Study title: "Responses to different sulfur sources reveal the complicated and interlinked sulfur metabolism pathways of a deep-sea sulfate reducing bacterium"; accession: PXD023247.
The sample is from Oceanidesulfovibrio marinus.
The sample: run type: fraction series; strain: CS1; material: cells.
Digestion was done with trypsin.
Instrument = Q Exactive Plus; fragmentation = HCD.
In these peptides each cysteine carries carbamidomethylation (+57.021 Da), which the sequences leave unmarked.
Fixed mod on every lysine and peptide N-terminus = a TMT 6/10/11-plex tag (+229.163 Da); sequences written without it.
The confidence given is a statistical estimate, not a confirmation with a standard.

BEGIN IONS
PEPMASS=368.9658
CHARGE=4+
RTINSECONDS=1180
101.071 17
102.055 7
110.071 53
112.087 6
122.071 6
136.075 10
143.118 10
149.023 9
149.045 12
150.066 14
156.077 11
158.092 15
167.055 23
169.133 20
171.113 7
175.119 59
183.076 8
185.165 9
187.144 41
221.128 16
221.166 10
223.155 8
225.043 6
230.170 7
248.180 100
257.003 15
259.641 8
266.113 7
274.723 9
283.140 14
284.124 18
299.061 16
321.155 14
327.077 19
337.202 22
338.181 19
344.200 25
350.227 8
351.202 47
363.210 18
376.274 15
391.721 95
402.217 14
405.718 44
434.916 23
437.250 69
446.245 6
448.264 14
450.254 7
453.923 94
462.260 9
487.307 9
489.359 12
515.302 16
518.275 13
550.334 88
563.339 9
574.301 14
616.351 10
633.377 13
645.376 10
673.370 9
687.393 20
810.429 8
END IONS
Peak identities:
175.119,y1+
338.181,y2+
437.250,y3+
550.334,y4+
344.200,y5++
687.393,b5+
462.260,b7++
158.092,y1-NH3+
321.155,y2-NH3+
102.055,immonium E
110.071,immonium H
112.087,immonium R-NH3
136.075,immonium Y
230.170,whole tag
Proposed peptide: LGAESVHIVYR
Reliability: very high
PTMs: only the fixed ones | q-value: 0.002 | From protein: NADPH-dependent glutamate synthase (gltA, A0ABX6NG49) | Taxon: Oceanidesulfovibrio marinus | Precursor neutral mass: 1471.834 Da | Order not fixed by the main ion series: L1-S5